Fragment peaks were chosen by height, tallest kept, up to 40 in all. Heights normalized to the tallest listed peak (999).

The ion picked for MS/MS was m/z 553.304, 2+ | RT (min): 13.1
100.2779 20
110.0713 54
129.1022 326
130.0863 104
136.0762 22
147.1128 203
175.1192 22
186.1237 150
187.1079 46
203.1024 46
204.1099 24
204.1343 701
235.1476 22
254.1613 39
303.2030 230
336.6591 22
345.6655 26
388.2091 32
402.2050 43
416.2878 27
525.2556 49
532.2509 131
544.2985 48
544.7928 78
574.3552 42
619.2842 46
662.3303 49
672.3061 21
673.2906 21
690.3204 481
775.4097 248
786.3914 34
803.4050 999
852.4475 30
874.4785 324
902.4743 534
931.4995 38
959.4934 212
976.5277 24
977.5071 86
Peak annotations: 147.1128 -> y1, 204.1343 -> y2, 303.2030 -> y3, 416.2878 -> y4, 574.3552 -> y6, 852.4475 -> y8, 254.1613 -> b2, 532.2509 -> b4, 619.2842 -> b5, 690.3204 -> b6, 345.6655 -> b6^2+, 803.4050 -> b7, 402.2050 -> b7^2+, 902.4743 -> b8, 959.4934 -> b9, 129.1022 -> y1-H2O, 130.0863 -> y1-NH3, 186.1237 -> y2-H2O, 187.1079 -> y2-NH3, 672.3061 -> b6-H2O, 673.2906 -> b6-NH3, 336.6591 -> b6-H2O^2+, 662.3303 -> a6, 775.4097 -> a7, 874.4785 -> a8, 931.4995 -> a9, 544.2985 -> prec-H2O^2+, 544.7928 -> prec-NH3^2+, 136.0762 -> imm(Y)
Best match: PRYDSALVGK (confidence 99%)
Mods: none; Chemical formula: C49H80N14O15; Bonds covered: 7 of 9; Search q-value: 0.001; Protein: Small ribosomal subunit protein uS7 (rpsG, B2UMU3); Neutral mass: 1104.593 Da; Order not fixed by the main ion series: P1-R2, Y3-D4

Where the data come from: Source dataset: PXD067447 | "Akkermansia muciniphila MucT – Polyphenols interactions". Organism of origin: Akkermansia muciniphila ATCC BAA-835. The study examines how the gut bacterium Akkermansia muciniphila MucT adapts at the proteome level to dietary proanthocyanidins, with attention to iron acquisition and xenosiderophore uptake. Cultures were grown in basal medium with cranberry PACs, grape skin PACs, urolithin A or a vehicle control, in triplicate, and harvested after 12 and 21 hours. Sample conditions: strain: MucT (ATCC BAA-835); material: cells; medium: basal medium; treatment: vehicle control; time: 21 h. Proteins were cut into peptides with trypsin. Setup: Orbitrap Exploris 480, HCD.